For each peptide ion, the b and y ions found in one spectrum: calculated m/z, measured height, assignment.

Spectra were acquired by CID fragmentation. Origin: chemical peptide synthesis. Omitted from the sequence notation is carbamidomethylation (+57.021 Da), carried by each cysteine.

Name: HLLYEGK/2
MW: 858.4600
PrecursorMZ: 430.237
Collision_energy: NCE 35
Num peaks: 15
147.113 5 y1
204.134 62 y2
251.150 55 b2
264.152 1 b4^2+
328.674 2 b5^2+
333.177 4 y3
357.184 1 b6^2+
361.708 1 y6^2+
364.234 6 b3
496.240 15 y4
527.298 7 b4
609.324 78 y5
656.340 100 b5
713.362 13 b6
722.408 53 y6

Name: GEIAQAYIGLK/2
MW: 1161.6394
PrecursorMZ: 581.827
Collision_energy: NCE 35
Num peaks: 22
187.071 7 b2
260.197 6 y2
297.186 1 y5^2+
300.155 33 b3
317.218 39 y3
371.193 28 b4
396.734 3 y7^2+
430.302 21 y4
432.253 2 y8^2+
488.795 82 y9^2+
499.251 25 b5
553.316 8 y10^2+
570.288 29 b6
593.366 42 y5
664.403 71 y6
733.352 15 b7
792.461 79 y7
846.436 54 b8
863.499 100 y8
903.457 9 b9
976.583 21 y9
1016.541 51 b10

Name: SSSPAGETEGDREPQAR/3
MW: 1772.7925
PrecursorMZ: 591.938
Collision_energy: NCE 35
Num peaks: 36
175.071 1 b2
175.119 1 y1
236.137 1 y4^2+
246.156 1 y2
262.103 2 b3
300.659 1 y5^2+
359.156 1 b4
374.215 1 y3
378.709 1 y6^2+
430.193 2 b5
436.223 1 y7^2+
464.733 3 y8^2+
471.267 2 y4
487.215 2 b6
529.255 7 y9^2+
587.752 1 b12^2+
600.310 4 y5
616.257 1 b7
644.300 3 y11^2+
652.273 2 b13^2+
672.811 23 y12^2+
700.800 1 b14^2+
708.329 9 y13^2+
717.305 1 b8
756.856 100 y14^2+
764.829 1 b15^2+
800.348 52 b16^2+
800.372 52 y15^2+
843.888 2 y16^2+
846.348 1 b9
871.438 1 y7
903.369 1 b10
928.460 1 y8
1018.396 1 b11
1174.497 1 b12
1344.614 1 y12

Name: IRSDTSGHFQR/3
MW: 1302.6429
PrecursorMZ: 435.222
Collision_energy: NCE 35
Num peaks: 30
152.092 1 y2^2+
175.119 23 y1
179.116 2 b3^2+
225.627 1 y3^2+
236.629 3 b4^2+
270.192 2 b2
287.153 1 b5^2+
294.156 24 y4^2+
303.178 14 y2
322.667 22 y5^2+
330.669 9 b6^2+
357.224 27 b3
366.183 9 y6^2+
416.707 100 y7^2+
427.709 58 b8^2+
450.246 47 y3
472.251 54 b4
474.220 8 y8^2+
501.244 26 b9^2+
517.736 10 y9^2+
565.273 6 b10^2+
573.299 16 b5
587.305 13 y4
595.787 1 y10^2+
644.326 7 y5
660.331 6 b6
717.353 18 b7
731.358 1 y6
854.411 1 b8
1001.480 1 b9

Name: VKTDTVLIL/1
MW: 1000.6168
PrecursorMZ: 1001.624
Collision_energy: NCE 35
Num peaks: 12
329.218 1 b3
358.270 1 y3
444.245 2 b4
457.338 1 y4
545.293 3 b5
558.386 1 y5
644.361 14 b6
673.413 1 y6
757.445 27 b7
774.461 1 y7
870.529 100 b8
902.556 1 y8